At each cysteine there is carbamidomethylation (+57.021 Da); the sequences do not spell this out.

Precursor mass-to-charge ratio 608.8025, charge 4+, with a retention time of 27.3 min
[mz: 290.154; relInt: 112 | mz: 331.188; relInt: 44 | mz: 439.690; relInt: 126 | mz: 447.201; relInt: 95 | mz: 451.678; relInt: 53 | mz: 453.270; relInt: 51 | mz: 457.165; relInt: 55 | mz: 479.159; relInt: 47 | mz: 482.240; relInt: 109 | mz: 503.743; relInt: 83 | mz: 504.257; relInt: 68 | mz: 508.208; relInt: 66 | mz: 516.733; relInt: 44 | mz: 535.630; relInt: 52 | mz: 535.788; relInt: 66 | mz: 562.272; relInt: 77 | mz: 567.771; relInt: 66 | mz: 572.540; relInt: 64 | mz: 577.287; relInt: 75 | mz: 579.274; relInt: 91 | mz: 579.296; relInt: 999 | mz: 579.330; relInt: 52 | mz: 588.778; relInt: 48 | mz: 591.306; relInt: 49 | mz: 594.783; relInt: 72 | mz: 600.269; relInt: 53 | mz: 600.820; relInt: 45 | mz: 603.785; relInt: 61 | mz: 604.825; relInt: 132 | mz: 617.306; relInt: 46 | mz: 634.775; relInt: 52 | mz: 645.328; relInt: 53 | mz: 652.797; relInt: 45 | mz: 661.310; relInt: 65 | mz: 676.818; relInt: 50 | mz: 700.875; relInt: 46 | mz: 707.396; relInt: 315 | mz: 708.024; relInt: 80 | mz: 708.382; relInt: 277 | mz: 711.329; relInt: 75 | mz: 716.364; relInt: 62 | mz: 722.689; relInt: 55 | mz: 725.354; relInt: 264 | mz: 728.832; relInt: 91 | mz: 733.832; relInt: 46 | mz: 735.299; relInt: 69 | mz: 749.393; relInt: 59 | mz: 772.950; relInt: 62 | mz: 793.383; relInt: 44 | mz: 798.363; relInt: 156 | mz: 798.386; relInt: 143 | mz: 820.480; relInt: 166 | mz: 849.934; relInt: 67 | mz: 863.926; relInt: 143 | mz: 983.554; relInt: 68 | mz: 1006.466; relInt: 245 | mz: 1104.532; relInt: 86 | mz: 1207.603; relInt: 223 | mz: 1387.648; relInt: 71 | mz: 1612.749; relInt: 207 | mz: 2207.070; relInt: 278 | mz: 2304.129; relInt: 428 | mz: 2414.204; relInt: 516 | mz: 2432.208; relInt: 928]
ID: KPSYGRSDDQVESYIKPSYGR (99%)
Mods: none | Chemical formula: C106H162N30O36 | Theoretical neutral mass: 2431.1768 Da | Precursor error: +1.7 ppm | Intensity explained: 55% | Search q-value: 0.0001 | Organism: Arabidopsis thaliana | Observed mass: 2431.181 Da
Identified fragments:
y(5)^2+	290.154
y(4)	482.240
b(9)^2+	503.743
y(9)^2+	535.788
y(5)-NH3	562.272
b(10)^2+	567.771
y(5)	579.296
y(10)-H2O^2+	591.306
b(11)^2+	617.306
y(6)	707.396
b(13)^2+	725.354
b(14)-NH3^2+	798.363
y(7)	820.480
y(8)	983.554
b(9)	1006.466
b(14)	1612.749
y(19)	2207.070
y(20)	2304.129
parent	2432.208

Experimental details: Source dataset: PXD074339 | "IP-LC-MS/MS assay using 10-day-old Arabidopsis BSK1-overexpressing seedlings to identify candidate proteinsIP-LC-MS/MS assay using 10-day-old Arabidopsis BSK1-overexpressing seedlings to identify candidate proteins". Sampled organism(s): Arabidopsis thaliana. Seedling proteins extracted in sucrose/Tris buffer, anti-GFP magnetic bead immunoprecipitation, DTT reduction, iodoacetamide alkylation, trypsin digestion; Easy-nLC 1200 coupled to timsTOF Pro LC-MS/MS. The sample: material: seedlings; time: 10 days; extract: anti-GFP immunoprecipitation. Proteolytic enzyme: trypsin. Setup: timsTOF Pro, CID.